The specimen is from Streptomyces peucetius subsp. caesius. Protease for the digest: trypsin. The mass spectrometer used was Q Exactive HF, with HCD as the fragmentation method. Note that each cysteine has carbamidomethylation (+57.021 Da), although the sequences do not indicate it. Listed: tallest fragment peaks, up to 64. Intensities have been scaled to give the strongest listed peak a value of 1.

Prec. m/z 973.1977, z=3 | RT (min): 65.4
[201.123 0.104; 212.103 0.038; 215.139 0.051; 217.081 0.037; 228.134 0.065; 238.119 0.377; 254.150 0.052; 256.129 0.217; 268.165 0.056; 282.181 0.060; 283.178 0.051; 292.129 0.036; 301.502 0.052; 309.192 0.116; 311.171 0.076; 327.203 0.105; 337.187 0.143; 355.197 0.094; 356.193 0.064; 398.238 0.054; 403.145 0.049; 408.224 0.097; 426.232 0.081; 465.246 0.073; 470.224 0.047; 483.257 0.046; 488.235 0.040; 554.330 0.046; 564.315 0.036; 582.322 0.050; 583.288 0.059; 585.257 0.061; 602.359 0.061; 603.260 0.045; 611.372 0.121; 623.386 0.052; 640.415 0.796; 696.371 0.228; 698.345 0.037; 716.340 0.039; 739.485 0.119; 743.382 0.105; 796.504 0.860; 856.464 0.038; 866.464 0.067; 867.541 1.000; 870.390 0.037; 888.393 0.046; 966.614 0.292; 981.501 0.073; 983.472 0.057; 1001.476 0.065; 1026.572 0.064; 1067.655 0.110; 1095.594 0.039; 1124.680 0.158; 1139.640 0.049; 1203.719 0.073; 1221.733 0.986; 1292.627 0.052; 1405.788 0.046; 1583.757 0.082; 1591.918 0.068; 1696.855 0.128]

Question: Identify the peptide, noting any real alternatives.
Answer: SLTDADLDGLKYYAGLPGTVAGVPALIAR
Confidence: firm, 99%

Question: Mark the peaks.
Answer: 201.123 b2 | 215.139 int LT | 217.081 int TD | 228.134 int VAG | 238.119 int PGT-H2O | 254.150 int GVP | 256.129 int PGT | 268.165 int GLP | 282.181 int PAL | 292.129 int YAG | 327.203 int VAGV | 355.197 int PGTV | 403.145 int TDAD | 426.232 int PGTVA | 470.224 b5-H2O | 483.257 int PGTVAG | 488.235 b5 | 554.330 y12-NH3++ | 585.257 b6-H2O | 602.359 y13-H2O++ | 603.260 b6 | 611.372 y13++ | 623.386 y6-NH3 | 640.415 y6 | 698.345 b7-H2O | 716.340 b7 | 739.485 y7 | 796.504 y8 | 867.541 y9 | 870.390 b9-H2O | 888.393 b9 | 966.614 y10 | 983.472 b10-H2O | 1001.476 b10 | 1067.655 y11 | 1124.680 y12 | 1203.719 y13-H2O | 1221.733 y13 | 1292.627 b12 | 1583.757 b15 | 1696.855 b16

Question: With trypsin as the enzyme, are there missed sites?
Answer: Count: 1. Location: after K11.

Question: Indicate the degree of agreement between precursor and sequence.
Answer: We calculate m/z 973.1938, so the error is +4.0 ppm.

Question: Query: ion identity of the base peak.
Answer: The peak at m/z 867.541 is assigned to y9, which represents the last 9 residues (AGVPALIAR), charge 1+.

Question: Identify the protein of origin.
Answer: Aminomethyltransferase (gcvT, A0ABY6IFS1), residues 161 to 189.